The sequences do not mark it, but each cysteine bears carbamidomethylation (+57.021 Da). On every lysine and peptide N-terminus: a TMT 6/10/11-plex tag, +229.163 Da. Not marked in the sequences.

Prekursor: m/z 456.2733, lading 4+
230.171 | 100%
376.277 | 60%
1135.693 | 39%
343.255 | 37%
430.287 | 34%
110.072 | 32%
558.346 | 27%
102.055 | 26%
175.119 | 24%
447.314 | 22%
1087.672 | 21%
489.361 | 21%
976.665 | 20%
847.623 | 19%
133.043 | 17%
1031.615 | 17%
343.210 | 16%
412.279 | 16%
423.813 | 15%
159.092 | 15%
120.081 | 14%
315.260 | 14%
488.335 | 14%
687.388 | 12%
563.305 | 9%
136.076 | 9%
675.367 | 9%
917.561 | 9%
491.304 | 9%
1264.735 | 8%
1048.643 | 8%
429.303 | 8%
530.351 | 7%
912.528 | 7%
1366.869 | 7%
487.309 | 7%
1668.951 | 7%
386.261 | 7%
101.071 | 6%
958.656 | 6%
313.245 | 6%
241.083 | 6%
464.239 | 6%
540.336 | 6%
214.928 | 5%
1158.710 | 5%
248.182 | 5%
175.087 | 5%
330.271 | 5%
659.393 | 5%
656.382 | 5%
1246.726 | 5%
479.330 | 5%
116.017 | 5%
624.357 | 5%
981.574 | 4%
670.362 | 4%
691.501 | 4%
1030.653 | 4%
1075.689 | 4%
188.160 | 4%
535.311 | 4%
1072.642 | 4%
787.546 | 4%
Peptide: LSQECEKLK - confident, 99%
Mods: only the fixed ones | Molecular formula: C71[13C]12H143N16[15N]3O23S | Intensity explained: 55% | Backbone bonds with an ion: 8 of 8 | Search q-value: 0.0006 | Order not shown by the fragments: none
Fragment ions:
| m/z | ion |
|---|---|
| 376.277 | y1 |
| 489.361 | y2 |
| 423.813 | y3 2+ |
| 488.335 | y4 2+ |
| 1135.693 | y5 |
| 1264.735 | y6 |
| 343.255 | b1 |
| 430.287 | b2 |
| 558.346 | b3 |
| 687.388 | b4 |
| 479.330 | y4-H2O 2+ |
| 1246.726 | y6-H2O |
| 624.357 | y6-NH3 2+ |
| 412.279 | b2-H2O |
| 540.336 | b3-H2O |
| 670.362 | b4-NH3 |
| 315.260 | a1 |
| 530.351 | a3 |
| 659.393 | a4 |
| 101.071 | Q immonium |
| 102.055 | E immonium |
| 133.043 | C(cam) immonium |
| 230.171 | cleaved tag |

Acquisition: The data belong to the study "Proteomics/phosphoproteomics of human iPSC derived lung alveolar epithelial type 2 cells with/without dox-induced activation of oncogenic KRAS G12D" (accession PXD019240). Biological source: Homo sapiens. The sample: strain: iPSC line with NKX2-1 GFP and SFTPC tdTomato reporters; material: iPSC-derived alveolar epithelial type 2 cells; genotype: doxycycline-inducible KRAS G12D in AAVS1; extract: whole proteome; tmt mix: doxycycline vs vehicle. Proteins were subjected to digestion with trypsin. Acquisition was done on Q Exactive HF-X. Note that fragments of known charge are reported as if singly charged.